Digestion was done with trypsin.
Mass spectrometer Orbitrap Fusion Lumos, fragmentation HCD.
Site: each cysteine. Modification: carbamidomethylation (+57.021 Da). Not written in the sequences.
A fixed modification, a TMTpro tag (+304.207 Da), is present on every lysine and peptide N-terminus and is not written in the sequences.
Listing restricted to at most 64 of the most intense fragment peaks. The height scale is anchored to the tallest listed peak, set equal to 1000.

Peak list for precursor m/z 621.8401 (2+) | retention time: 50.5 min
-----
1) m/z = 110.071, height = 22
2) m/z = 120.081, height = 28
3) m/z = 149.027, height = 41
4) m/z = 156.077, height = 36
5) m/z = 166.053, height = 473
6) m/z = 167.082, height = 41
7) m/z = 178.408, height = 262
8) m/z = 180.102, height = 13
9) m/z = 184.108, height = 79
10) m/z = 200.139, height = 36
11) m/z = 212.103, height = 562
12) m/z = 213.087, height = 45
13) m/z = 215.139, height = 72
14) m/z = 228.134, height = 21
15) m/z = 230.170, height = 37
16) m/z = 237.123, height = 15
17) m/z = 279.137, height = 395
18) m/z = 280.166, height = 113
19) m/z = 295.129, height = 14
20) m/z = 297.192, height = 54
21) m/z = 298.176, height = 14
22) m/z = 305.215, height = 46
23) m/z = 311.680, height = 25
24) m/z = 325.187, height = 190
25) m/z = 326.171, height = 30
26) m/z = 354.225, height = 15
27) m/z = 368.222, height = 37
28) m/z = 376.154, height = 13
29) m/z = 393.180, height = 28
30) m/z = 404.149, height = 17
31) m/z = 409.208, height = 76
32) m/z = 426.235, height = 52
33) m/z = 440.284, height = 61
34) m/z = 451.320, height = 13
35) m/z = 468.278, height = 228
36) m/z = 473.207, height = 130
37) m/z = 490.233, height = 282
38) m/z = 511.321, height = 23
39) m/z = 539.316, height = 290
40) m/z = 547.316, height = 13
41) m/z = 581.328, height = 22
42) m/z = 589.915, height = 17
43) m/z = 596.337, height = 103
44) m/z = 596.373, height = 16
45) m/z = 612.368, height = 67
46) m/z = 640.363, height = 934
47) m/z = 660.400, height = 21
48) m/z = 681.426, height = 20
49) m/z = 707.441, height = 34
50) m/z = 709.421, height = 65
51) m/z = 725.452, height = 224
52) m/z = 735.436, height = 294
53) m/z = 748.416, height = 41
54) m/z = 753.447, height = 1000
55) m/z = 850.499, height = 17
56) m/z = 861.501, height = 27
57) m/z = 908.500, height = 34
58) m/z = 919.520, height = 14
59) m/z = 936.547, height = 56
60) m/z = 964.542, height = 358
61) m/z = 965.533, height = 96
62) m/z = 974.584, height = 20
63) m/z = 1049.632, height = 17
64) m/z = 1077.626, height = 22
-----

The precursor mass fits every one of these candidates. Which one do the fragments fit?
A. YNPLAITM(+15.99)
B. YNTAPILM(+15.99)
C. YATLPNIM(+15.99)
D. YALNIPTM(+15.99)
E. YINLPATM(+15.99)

Answer: C
How many b and y ions match? 3 for A, 5 for B, 11 for C, 4 for D and 3 for E.

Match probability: 99%
Identified fragments: 166.05 [y1] | 184.11 [PN-CO internal] | 200.14 [NI-CO internal] | 212.10 [PN internal] | 215.14 [y2-CH4SO] | 228.13 [NI internal] | 279.14 [y2] | 305.22 [cleaved tag] | 325.19 [LPN internal] | 376.15 [y3-NH3] | 393.18 [y3] | 426.24 [y4-CH4SO] | 440.28 [a1] | 468.28 [b1] | 473.21 [y4-NH3] | 490.23 [y4] | 511.32 [a2] | 539.32 [b2] | 612.37 [a3] | 640.36 [b3] | 725.45 [a4] | 735.44 [b4-H2O] | 753.45 [b4] | 850.50 [b5] | 936.55 [a6] | 964.54 [b6] | 1049.63 [a7] | 1077.63 [b7]